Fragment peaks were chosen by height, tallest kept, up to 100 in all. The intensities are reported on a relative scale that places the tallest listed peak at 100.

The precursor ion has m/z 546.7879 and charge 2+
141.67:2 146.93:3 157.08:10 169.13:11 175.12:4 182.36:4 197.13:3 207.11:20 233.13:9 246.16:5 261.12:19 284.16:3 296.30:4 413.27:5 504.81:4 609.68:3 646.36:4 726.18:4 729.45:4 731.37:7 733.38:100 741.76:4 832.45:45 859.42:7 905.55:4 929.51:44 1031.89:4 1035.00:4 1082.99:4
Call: YPVSSIEAAR [near certain, 99%]
PTMs: none; Calculated monoisotopic mass: 1091.5611 Da; Precursor mass error: +0.1 ppm; Intensity explained: 72%; Bonds covered: 6 of 9; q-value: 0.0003; Protein: Lamina-associated polypeptide 2, isoforms alpha/zeta (Tmpo, Q61033); Position in protein: 519-528; Neutral mass: 1091.561 Da; Residues whose order the peaks leave open: S5-A8
Fragment ions: 175.12 y1, 246.16 y2, 646.36 y6, 733.38 y7, 832.45 y8, 929.51 y9, 261.12 b2, 233.13 a2, 169.13 internal PV-CO, 197.13 internal PV, 284.16 internal PVS

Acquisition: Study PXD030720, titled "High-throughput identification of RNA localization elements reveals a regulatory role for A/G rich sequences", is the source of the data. The sample originates from Mus musculus. Sample conditions: material: RNA pull-down eluate from differentiated neuronal cell lysate; extract: desthiobiotinylated RNA affinity purification. The digesting enzyme was trypsin. Measured on Q Exactive HF. Fragments with a clear isotope pattern were recalculated as singly charged ions.